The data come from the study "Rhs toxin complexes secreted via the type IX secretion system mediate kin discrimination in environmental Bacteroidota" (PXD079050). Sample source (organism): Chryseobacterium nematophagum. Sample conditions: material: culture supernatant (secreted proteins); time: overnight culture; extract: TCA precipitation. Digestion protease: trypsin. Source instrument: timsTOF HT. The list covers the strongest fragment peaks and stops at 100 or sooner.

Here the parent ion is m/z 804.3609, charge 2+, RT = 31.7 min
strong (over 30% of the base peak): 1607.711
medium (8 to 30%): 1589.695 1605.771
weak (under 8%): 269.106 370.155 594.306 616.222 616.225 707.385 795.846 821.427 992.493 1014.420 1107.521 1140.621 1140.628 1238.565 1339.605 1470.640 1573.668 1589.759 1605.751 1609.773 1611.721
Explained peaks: 1607.711 is precursor | 1339.605 is y13 | 795.846 is precursor-NH3^2 | 992.493 is y10 | 269.106 is b2 | 1107.521 is y11 | 1470.640 is y14 | 594.306 is y6 | 616.222 is b5 | 707.385 is y7 | 1238.565 is y12 | 821.427 is y8 | 370.155 is b3 | 1014.420 is b9
Suggested sequence: HMTMDGNNLGFTGGR
Estimated confidence: 0.99
Could also be: n/a
Chemical formula: C65H102N22O22S2
Theoretical neutral mass: 1606.6980 Da
Error: +5.7 ppm